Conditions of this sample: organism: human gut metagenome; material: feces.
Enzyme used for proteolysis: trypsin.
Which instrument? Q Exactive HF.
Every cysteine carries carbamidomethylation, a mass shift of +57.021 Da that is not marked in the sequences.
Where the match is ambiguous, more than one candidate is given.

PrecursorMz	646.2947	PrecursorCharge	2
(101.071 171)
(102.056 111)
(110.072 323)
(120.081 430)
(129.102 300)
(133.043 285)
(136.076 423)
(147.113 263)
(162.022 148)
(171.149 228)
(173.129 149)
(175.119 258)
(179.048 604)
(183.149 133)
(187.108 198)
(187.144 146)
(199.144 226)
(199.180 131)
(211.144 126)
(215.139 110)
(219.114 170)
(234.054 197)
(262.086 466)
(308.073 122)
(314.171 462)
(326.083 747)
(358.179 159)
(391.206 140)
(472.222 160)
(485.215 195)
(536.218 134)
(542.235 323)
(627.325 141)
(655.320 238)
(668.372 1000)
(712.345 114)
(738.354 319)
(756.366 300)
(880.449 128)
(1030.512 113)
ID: AFEHGITPIM(ox)C (confidence 99%)
Molecular formula: C56H86N14O17S2
Calculated mass: 1290.5737 Da
Precursor error: +0.9 ppm
Explained intensity: 50%
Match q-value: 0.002
Precursor neutral mass: 1290.575 Da
Order taken from the database: A1-F2, E3-H4, P8-I9
Interpreted peaks:
* 326.08 = y2
* 179.05 = y1
* 262.09 = y2-CH4SO
* 120.08 = imm(F)
* 542.24 = b5
* 110.07 = imm(H)
* 738.35 = b7-H2O
* 756.37 = b7
* 133.04 = imm(C(cam))
* 655.32 = b6
* 485.22 = b4
* 219.11 = b2
* 472.22 = y4-CH4SO
* 358.18 = int. PIM(ox)
* 627.33 = a6
* 536.22 = y4
* 308.07 = y2-H2O
* 102.06 = imm(E)